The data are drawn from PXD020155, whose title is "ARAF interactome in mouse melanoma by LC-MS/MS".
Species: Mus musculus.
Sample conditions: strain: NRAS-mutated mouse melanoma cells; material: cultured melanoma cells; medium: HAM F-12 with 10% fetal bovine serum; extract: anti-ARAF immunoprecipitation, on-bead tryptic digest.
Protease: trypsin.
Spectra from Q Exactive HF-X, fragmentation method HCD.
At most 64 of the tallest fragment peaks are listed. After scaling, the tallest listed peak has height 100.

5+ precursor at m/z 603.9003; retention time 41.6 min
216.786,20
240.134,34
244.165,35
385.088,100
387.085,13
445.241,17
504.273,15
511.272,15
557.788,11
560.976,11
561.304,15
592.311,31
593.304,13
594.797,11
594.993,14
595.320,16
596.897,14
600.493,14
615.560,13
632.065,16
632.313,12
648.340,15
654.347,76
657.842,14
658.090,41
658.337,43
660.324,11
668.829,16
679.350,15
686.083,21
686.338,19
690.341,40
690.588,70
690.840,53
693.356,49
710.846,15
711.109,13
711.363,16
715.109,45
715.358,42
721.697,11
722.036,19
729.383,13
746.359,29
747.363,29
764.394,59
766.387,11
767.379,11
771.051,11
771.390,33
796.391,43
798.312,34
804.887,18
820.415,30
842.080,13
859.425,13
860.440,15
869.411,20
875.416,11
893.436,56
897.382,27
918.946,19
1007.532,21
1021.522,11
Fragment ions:
mz,ion
244.165,y2
445.241,y4
592.311,y5
693.356,y6
764.394,y7
893.436,y8
1021.522,y9
511.272,y9^2
654.347,y17^3
721.697,y19^3
767.379,y20^3
796.391,y21^3
842.080,y22^3
804.887,b14^2
747.363,y7-17
875.416,y8-18
240.134,b3-18
600.493,prec-17^5
722.036,y19^3 M+1
Ranked matches:
1. GTVSFHSHSDHRFLGTVEKEATFSNPK	99%
Modified residues: none
Elemental formula: C133H199N39O42
Monoisotopic mass: 3014.4635 Da
Error: +0.5 ppm
Explained intensity: 34%
Backbone bonds with an ion: 13 of 26
Protein: Cold shock domain-containing protein E1 (Csde1, Q91W50)
Species: Mus musculus
Measured neutral mass: 3014.465 Da